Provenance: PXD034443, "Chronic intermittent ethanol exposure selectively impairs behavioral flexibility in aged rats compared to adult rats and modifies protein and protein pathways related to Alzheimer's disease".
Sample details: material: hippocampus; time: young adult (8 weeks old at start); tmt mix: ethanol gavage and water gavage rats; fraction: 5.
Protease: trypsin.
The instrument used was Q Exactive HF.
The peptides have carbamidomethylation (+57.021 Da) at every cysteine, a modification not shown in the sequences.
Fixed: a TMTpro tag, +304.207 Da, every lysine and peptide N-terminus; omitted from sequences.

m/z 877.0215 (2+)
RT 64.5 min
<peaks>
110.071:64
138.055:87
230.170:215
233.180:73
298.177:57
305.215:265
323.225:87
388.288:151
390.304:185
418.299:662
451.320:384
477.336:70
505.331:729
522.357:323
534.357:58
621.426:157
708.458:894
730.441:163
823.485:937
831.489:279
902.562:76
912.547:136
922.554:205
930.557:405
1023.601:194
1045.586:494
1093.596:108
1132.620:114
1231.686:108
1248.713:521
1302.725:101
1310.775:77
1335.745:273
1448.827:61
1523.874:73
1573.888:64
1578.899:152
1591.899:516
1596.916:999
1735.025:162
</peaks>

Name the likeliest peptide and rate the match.
LSPQTVN[Deamidated]SVAK (almost certain, 99%)

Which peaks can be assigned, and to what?
305.215 is whole tag, 390.304 is a1, 418.299 is b1, 451.320 is y1, 477.336 is a2, 505.331 is b2, 522.357 is y2, 621.426 is y3, 708.458 is y4, 730.441 is b4, 823.485 is y5, 831.489 is b5, 902.562 is a6, 912.547 is b6-H2O, 922.554 is y6, 930.557 is b6, 1023.601 is y7, 1045.586 is b7, 1132.620 is b8, 1231.686 is b9, 1248.713 is y9, 1302.725 is b10, 1335.745 is y10

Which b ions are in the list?
b1, b2, b4, b5, b6, b7, b8, b9 and b10.